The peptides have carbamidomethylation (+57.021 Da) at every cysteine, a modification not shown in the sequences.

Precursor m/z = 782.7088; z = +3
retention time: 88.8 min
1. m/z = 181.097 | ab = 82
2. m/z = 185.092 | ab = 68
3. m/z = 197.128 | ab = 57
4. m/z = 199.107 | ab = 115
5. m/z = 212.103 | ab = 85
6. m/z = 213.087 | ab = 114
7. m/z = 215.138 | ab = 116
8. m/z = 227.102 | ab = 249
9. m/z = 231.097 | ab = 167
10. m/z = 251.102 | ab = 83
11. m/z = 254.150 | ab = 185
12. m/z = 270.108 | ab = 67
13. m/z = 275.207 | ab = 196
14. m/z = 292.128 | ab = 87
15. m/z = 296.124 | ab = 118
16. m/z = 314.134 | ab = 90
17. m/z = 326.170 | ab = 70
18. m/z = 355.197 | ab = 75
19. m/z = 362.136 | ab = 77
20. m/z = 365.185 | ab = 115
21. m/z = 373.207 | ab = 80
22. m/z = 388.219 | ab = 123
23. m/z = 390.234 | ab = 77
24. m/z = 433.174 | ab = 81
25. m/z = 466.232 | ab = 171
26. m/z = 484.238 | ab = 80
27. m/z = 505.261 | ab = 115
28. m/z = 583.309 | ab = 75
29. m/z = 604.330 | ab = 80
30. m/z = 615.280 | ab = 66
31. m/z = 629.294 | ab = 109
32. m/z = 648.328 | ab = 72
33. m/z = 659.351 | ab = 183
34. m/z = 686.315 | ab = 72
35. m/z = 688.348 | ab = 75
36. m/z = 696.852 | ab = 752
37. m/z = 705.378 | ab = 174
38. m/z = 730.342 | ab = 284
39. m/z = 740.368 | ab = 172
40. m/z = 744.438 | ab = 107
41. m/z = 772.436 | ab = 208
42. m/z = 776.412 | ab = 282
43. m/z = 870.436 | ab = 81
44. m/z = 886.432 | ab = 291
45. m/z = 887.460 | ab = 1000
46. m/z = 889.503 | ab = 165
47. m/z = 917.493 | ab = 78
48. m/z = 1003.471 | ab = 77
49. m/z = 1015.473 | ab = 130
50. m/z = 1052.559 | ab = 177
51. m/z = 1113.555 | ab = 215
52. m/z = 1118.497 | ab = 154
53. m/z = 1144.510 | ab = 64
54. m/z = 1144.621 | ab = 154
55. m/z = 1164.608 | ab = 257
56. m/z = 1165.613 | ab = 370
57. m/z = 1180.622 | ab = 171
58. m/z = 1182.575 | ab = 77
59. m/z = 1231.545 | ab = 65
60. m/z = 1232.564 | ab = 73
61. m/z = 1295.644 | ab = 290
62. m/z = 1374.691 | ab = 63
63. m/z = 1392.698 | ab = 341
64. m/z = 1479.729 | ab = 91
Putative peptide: GTITEMAYSPN(deam)GAYLATVDDKK
Confidence in the match: 99%
Theoretical neutral mass: 2345.1097 Da | Backbone bonds with an ion: 13 of 21 | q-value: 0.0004 | Source protein: WD repeat domain 1 (WDR1, A0A671UEA4) | Location: 486-507 | Order taken from the database: G1-T4, E5-Y8, G12-A13
What each peak is:
b3-H2O	254.150
internal PN(deam)G	270.108
y2	275.207
internal GAY	292.128
b4-H2O	355.197
internal TEM	362.136
b4	373.207
y3	390.234
internal TEMA	433.174
b5-H2O	484.238
y4	505.261
y5	604.330
b6-H2O	615.280
y12^2+	648.328
b7-H2O	686.315
y6-NH3	688.348
y13^2+	696.852
y6	705.378
y14^2+	740.368
y7	776.412
y8	889.503
y9	1052.559
y11	1180.622
y12	1295.644
y13-H2O	1374.691
y13	1392.698
y14	1479.729

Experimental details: Material from Sparus aurata was analysed. Sample conditions: material: skin mucus; treatment: hypoxia. For digestion, trypsin was used. Source instrument: Q Exactive.